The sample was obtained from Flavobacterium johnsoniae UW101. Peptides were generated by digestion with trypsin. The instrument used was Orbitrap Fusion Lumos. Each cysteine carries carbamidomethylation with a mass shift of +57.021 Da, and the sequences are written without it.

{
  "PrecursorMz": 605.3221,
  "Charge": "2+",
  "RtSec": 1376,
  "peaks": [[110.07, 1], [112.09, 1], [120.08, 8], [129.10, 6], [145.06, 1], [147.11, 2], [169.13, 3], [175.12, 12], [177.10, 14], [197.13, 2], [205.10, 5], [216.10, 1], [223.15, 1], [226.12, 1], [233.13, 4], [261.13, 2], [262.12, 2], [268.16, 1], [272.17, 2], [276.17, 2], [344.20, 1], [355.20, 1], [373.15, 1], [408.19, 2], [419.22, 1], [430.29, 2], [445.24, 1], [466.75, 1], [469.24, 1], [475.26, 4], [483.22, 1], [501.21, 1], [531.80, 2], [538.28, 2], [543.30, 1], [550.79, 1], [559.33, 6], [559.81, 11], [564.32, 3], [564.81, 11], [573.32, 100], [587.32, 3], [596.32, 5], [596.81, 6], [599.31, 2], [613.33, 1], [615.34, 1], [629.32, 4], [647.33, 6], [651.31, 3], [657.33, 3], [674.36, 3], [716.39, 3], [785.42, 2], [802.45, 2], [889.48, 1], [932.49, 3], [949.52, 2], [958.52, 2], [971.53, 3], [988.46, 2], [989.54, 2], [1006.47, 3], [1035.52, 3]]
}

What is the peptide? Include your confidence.
M(ox)LFKDEVRR (99%)

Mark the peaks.
112.09 -> immonium R-NH3, 120.08 -> immonium F, 175.12 -> y1+, 197.13 -> b2-CH4SO+, 233.13 -> a2+, 261.13 -> b2+, 344.20 -> b3-CH4SO+, 408.19 -> b3+, 430.29 -> y3+, 466.75 -> y7-NH3++, 475.26 -> y7++, 531.80 -> y8++, 559.33 -> y4+, 573.32 -> precursor-CH4SO++, 587.32 -> b5-CH4SO+, 596.32 -> precursor-H2O++, 596.81 -> precursor-NH3++, 651.31 -> b5+, 657.33 -> y5-NH3+, 674.36 -> y5+, 785.42 -> y6-NH3+, 802.45 -> y6+, 932.49 -> y7-NH3+, 949.52 -> y7+, 971.53 -> b8-CH4SO+, 1035.52 -> b8+

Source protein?
GMP synthase [glutamine-hydrolyzing] (guaA, A5FHB4), residues 362 to 370.

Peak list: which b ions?
b2, b3, b5 and b8.